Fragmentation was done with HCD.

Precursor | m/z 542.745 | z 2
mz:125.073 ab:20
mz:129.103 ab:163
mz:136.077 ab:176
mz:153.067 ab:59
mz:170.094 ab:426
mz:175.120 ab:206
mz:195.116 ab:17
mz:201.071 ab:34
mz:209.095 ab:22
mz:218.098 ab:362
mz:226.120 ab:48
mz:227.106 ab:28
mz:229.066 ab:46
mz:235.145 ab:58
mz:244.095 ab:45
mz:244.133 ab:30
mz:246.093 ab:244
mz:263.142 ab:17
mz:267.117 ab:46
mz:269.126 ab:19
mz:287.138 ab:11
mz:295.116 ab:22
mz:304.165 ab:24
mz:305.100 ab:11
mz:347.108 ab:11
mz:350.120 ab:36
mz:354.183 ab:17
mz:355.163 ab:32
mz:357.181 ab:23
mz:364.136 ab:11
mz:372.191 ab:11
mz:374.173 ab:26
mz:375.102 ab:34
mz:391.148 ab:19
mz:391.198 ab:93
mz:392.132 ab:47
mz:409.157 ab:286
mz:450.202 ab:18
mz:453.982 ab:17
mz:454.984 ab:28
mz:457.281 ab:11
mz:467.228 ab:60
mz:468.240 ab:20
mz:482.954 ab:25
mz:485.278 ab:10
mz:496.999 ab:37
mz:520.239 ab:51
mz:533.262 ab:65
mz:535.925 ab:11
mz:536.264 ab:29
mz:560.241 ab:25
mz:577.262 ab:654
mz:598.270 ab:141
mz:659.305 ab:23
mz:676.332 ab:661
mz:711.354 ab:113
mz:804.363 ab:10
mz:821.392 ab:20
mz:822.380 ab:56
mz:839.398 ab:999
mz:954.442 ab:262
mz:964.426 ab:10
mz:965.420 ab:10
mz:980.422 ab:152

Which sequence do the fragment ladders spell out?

The precursor at m/z 542.745, charge 2+, has a neutral mass of 1083.475 Da.

Reading from the C-terminal end, the y series starts at water plus a proton (19.018):
y1 175.120: +156.102 = R
y2 304.165: +129.045 = E
y3 391.198: +87.033 = S
y4 520.239: +129.041 = E
y5 577.262: +57.023 = G
y6 676.332: +99.070 = V
y7 839.398: +163.066 = Y
Delta mass, final y ion to intact peptide (MH+): 245.08 = a mass that would fit M + N

For the b series, read from the N-terminus and start from a proton (1.007):
b2 246.093: +245.086 = a mass that would fit M + N
b3 409.157: +163.064 = Y

The steps fix [245.086]YVGESER, where a mass stands for residues that they leave open.

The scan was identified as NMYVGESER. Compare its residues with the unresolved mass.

NM weighs 245.083, for the gap of 245.086.
Its calculated mass is 1083.466 Da, and the precursor gives 1083.475.

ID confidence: 0.99
Assignments:
- 175.120: y1
- 304.165: y2
- 391.198: y3
- 520.239: y4
- 577.262: y5
- 676.332: y6
- 839.398: y7
- 246.093: b2
- 409.157: b3
- 287.138: y2-NH3
- 374.173: y3-NH3
- 560.241: y5-NH3
- 659.305: y6-NH3
- 821.392: y7-H2O
- 229.066: b2-NH3
- 391.148: b3-H2O
- 392.132: b3-NH3
- 218.098: a2
- 235.145: int. YV-CO
- 263.142: int. YV
- 267.117: int. MY-CO
- 295.116: int. MY
- 136.077: Imm-Y
Probable second peptide in the scan: KDQIMYER (2+), giving b2 244.133, b3 372.191, y3 467.228, b4 485.278, y4 598.270, y5 711.354, y7 954.442